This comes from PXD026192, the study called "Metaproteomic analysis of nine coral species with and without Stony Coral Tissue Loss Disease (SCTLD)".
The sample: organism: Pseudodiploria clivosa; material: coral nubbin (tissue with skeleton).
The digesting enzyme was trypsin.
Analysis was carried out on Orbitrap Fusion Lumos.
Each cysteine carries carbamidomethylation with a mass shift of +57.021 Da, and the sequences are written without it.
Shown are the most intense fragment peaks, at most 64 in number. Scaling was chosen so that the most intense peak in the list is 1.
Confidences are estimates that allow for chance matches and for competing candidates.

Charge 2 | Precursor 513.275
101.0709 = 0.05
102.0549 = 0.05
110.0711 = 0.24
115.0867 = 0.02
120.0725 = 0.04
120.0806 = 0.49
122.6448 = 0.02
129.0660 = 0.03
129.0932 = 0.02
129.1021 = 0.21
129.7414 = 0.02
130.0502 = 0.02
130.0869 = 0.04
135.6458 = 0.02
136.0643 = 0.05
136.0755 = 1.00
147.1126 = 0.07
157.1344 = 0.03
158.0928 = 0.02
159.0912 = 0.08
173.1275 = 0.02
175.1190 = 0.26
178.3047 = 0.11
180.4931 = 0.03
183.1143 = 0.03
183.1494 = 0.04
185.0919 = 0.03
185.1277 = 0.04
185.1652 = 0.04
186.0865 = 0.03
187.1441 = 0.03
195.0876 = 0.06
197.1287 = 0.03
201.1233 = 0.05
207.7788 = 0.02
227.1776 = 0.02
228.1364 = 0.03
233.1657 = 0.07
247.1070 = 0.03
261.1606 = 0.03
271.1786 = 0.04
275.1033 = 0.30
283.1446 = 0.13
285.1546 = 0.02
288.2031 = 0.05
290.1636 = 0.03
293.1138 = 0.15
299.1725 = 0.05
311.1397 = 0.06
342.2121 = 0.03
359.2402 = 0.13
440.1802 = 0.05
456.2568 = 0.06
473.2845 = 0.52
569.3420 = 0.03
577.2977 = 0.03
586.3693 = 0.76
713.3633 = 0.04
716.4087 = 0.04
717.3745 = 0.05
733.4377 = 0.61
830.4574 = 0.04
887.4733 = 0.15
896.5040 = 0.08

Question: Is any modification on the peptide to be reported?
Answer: No reportable modification.

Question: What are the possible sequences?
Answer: EYFVQAIR - 0.99

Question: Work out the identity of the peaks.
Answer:
m/z 136.0755: imm Y
m/z 586.3693: y_5
m/z 733.4377: y_6
m/z 120.0806: imm F
m/z 275.1033: b_2-H2O
m/z 175.1190: y_1
m/z 293.1138: b_2
m/z 283.1446: internal-YF-CO
m/z 359.2402: y_3
m/z 896.5040: y_7
m/z 311.1397: internal-YF
m/z 288.2031: y_2
m/z 440.1802: b_3
m/z 102.0549: a_1
m/z 299.1725: internal-VQA
m/z 101.0709: imm Q
m/z 271.1786: y_2-NH3
m/z 185.1277: internal-AI
m/z 716.4087: y_6-NH3
m/z 228.1364: internal-VQ
m/z 342.2121: y_3-NH3
m/z 569.3420: y_5-NH3
m/z 157.1344: internal-AI-CO
m/z 158.0928: y_1-NH3

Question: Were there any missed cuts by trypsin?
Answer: No.

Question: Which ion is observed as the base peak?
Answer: The ion observed at m/z 136.0755 is imm Y. It represents the immonium ion of tyrosine.

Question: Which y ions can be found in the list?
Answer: y1, y2, y3, y5, y6 and y7.